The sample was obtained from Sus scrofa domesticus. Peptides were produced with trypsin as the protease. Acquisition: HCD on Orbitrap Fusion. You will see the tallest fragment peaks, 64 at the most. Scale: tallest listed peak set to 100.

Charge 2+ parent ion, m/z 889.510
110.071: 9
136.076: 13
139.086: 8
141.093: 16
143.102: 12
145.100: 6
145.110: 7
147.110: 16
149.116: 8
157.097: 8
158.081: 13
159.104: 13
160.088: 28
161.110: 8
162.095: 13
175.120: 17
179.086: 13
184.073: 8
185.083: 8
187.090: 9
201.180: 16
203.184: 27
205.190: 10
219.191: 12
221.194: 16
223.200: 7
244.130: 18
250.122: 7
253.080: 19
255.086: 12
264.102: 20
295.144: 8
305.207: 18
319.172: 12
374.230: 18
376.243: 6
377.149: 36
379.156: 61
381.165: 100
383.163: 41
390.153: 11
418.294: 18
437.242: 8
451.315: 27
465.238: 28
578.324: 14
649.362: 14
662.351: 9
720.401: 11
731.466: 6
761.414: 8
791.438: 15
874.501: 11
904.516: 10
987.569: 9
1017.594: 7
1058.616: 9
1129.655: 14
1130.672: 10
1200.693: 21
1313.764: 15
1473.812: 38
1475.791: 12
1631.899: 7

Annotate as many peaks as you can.
175.120,y1
319.172,y3
662.351,y6
761.414,y7
874.501,y8
987.569,y9
1058.616,y10
1129.655,y11
1200.693,y12
1313.764,y13
465.238,b1
578.324,b2
649.362,b3
720.401,b4
791.438,b5
904.516,b6
1017.594,b7
437.242,a1

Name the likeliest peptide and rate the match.
- (itraq8)-C(cam)LAAALIVLTESGR - 99%

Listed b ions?
b1, b2, b3, b4, b5, b6 and b7.

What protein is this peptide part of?
Multifunctional fusion protein (PKM, A0A8D0Y5R0), residues 1029 to 1042.

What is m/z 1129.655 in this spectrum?
The ion observed at m/z 1129.655 is y11. It represents the last 11 residues (AALIVLTESGR), charge 1+.